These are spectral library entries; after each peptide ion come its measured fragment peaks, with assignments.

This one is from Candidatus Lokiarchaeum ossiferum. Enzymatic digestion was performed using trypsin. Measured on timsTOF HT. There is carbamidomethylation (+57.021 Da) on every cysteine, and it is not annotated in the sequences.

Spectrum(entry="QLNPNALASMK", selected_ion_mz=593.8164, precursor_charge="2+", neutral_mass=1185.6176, x=[214.152,231.156,242.150,276.142,299.138,300.180,327.131,338.179,339.166,345.172,356.197,365.183,368.139,369.167,384.214,391.202,397.224,400.678,404.212,407.709,411.196,416.225,416.733,418.208,436.222,467.219,467.973,473.239,473.747,482.220,482.274,497.179,505.218,510.274,533.241,533.253,533.265,539.239,549.305,551.266,554.293,570.273,574.322,576.280,576.794,579.234,584.809,584.834,585.803,585.826,616.322,618.316,620.343,621.281,621.294,622.309,623.652,623.987,632.264,632.346,646.335,646.347,653.415,679.301,679.858,705.354,734.386,743.359,743.372,743.384,745.345,745.363,753.736,760.383,760.404,761.371,790.421,814.418,822.437,827.402,831.441,832.426,842.425,859.454,870.413,891.475,903.509,939.426,945.481,947.474,956.450,957.469,958.443,1022.498,1022.515,1023.541,1024.517,1059.580,1075.558,1158.575], ab=[5,4,11,6,62,6,36,7,7,4,7,10,4,8,4,4,5,5,5,6,5,38,5,8,24,4,6,4,4,5,4,4,4,5,5,17,6,5,7,4,7,5,5,5,23,4,65,4,7,4,5,6,17,6,4,5,4,4,4,4,15,15,5,4,4,4,16,4,5,4,5,7,5,56,6,10,4,5,5,4,100,13,4,51,6,7,4,4,68,7,7,4,4,6,6,10,4,6,5,4], annotation=["a2","","b2","","","","","b3-H2O","b3-NH3","","b3","y3","","","","","","","","y8-NH3²⁺","","y8²⁺","","y4-H2O","y4","","","y9²⁺","","","","","","","","","","","y5","","int. PNALAS","","","","","","precursor-H2O²⁺","","","","","","y6","","b6-NH3","","","","","","","","","","","","y7","","","","","","","","","","","y8-NH3","b8","","y8","","","","","b9-H2O","","","y9","","","","","","b10-H2O","","","","",""])
How sure: 0.99